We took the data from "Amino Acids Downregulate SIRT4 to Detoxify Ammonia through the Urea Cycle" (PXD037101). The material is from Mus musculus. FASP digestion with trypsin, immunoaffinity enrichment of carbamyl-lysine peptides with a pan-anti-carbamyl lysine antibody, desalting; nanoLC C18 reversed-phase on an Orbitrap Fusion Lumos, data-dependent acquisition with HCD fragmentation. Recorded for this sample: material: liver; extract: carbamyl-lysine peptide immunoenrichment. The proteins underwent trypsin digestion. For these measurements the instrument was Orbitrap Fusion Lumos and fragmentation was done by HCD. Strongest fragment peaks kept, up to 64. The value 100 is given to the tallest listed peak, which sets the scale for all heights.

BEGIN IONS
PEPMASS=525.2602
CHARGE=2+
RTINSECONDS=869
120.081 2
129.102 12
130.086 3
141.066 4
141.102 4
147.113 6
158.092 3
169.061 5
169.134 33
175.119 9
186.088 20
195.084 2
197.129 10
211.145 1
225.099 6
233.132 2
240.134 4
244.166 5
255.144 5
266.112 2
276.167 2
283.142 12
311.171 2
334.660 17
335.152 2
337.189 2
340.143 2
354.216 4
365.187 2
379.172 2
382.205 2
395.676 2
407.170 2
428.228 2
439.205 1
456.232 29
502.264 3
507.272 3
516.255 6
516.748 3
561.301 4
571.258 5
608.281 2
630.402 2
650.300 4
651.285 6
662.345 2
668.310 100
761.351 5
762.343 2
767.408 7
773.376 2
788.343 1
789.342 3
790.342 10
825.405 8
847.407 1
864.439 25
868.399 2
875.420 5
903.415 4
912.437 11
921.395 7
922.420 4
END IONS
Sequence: ANPVPDGHSR, probability 0.99
Chemical formula: C43H68N16O15
Calculated mass: 1048.5050 Da
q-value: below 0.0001
From protein: Endothelin-converting enzyme 1 (Ece1, Q4PZA2)
Location: 135-144
Taxon: Mus musculus
Observed mass: 1048.506 Da
Order taken from the database: A1-N2, G7-S9
Labelled peaks: y6 at 668.31, int(PV-CO) at 169.13, y4 at 456.23, y8 at 864.44, b2 at 186.09, y6^2+ at 334.66, b3 at 283.14, int(PV) at 197.13, y1 at 175.12, prec-H2O^2+ at 516.26, int(HS) at 225.10, y6-NH3 at 651.29, b2-NH3 at 169.06, y5 at 571.26, a3 at 255.14, y6-H2O at 650.30, a4 at 354.22, prec-NH3^2+ at 516.75, a2 at 158.09, b4-NH3 at 365.19, int(PDGH) at 407.17, b3-NH3 at 266.11, b4 at 382.21, int(NPV) at 311.17, y4-NH3 at 439.21, y8-NH3 at 847.41